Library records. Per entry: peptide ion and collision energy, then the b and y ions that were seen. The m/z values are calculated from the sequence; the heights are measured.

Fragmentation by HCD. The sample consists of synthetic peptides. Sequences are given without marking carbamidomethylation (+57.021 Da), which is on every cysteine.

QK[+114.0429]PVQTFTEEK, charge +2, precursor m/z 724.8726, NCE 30
147.113 40 y1
276.155 60 y2
371.204 140 b2
405.198 30 y3
506.246 80 y4
539.774 100 y9++
653.314 70 y5
660.843 40 y10++
754.362 120 y6
882.420 110 y7
981.489 30 y8
1078.542 999 y9

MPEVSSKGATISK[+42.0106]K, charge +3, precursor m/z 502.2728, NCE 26
147.113 20 y1
229.101 30 b2
317.218 20 y2
358.143 30 b3
404.250 50 y3
457.212 20 b4
481.287 20 y9++
517.334 40 y4
524.803 130 y10++
574.338 190 y11++
618.382 40 y5
638.859 280 y12++
687.385 999 y13++
689.419 20 y6
746.441 70 y7
961.568 10 y9
1048.600 20 y10

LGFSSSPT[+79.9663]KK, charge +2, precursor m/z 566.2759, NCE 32
147.113 879 y1
171.113 939 b2
275.208 679 y2
318.181 440 b3
405.213 190 b4
509.734 170 y9++
640.307 210 y5
727.339 549 y6
814.371 999 y7
961.439 330 y8
1018.461 629 y9

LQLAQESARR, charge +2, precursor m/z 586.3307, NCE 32
175.119 420 y1
242.150 999 b2
331.220 10 y2
355.234 240 b3
373.699 50 y6++
402.257 30 y3
409.217 90 y7++
426.271 70 b4
465.759 340 y8++
489.289 180 y4
499.275 10 b9++
529.789 320 y9++
618.332 90 y5
683.372 40 b6
746.390 140 y6
817.427 200 y7
930.512 240 y8
997.543 220 b9

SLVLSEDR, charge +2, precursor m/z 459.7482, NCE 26
175.119 70 y1
201.123 629 b2
290.146 80 y2
300.192 270 b3
359.690 40 y6++
413.276 20 b4
419.188 60 y3
506.221 629 y4
619.305 999 y5
718.373 889 y6

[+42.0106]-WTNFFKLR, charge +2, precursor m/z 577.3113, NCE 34
175.119 430 y1
288.203 270 y2
330.145 150 b2
355.721 120 y5++
412.742 220 y6++
416.298 270 y3
444.188 100 b3
463.266 709 y7++
563.366 669 y4
591.256 80 b4
710.435 629 y5
824.478 619 y6
925.525 999 y7

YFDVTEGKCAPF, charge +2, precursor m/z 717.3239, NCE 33
166.086 150 y1
263.139 999 y2
311.139 220 b2
334.176 60 y3
426.166 649 b3
622.302 60 y5
679.323 160 y6
808.366 60 y7
909.413 190 y8
1008.482 80 y9
1100.472 60 b9
1123.509 60 y10
1171.509 80 b10

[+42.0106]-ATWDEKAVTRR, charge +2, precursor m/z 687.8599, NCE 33
175.119 519 y1
215.103 70 b2
301.690 10 y5++
331.220 20 y2
365.738 280 y6++
401.182 40 b3
430.259 999 y7++
432.268 50 y3
487.773 80 y8++
516.209 30 b4
531.336 30 y4
580.812 140 y9++
600.804 30 b10++
602.373 90 y5
631.336 150 y10++
645.251 20 b5
730.468 50 y6
844.384 50 b7
859.511 40 y7
943.452 30 b8
974.538 50 y8
1200.601 120 b10

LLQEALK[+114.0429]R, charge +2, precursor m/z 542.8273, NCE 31
175.119 180 y1
227.175 280 b2
355.234 70 b3
417.257 170 y2
429.743 80 y6++
484.277 40 b4
486.285 100 y7++
530.341 200 y3
601.378 430 y4
730.421 749 y5
858.479 999 y6
971.563 130 y7

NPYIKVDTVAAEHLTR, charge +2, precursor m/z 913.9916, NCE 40
175.119 190 y1
212.103 370 b2
276.167 70 y2
375.166 999 b3
389.251 80 y3
488.250 70 b4
526.310 420 y4
655.352 80 y5
670.370 20 y12++
715.414 20 b6
726.389 110 y6
797.426 230 y7
896.495 150 y8
997.543 480 y9
1112.569 440 y10
1211.638 460 y11
1339.733 410 y12
1452.817 150 y13
1615.880 40 y14

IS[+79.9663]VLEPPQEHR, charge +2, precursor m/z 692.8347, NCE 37
175.119 80 y1
281.090 20 b2
312.178 100 y2
333.670 60 y5++
380.158 20 b3
382.196 200 y6++
441.220 20 y3
569.279 20 y4
666.332 140 y5
763.385 999 y6
892.427 140 y7
1005.511 120 y8
1104.580 20 y9

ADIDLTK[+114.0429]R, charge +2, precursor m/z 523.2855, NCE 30
175.119 80 y1
187.071 160 b2
300.155 70 b3
316.198 30 y4++
373.711 20 y5++
415.182 150 b4
417.257 110 y2
430.253 140 y6++
487.767 20 y7++
518.305 460 y3
528.266 20 b5
631.389 450 y4
746.416 999 y5
859.500 180 y6
974.527 30 y7

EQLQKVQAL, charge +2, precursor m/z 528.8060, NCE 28
132.102 649 y1
203.139 809 y2
258.108 689 b2
314.177 90 b5++
331.198 140 y3
343.713 50 y6++
371.193 120 b3
400.255 170 y7++
427.740 50 b7++
430.266 70 y4
463.259 60 b8++
499.251 50 b4
558.361 659 y5
627.346 40 b5
686.420 789 y6
726.414 150 b6
799.504 999 y7
854.473 220 b7
925.510 80 b8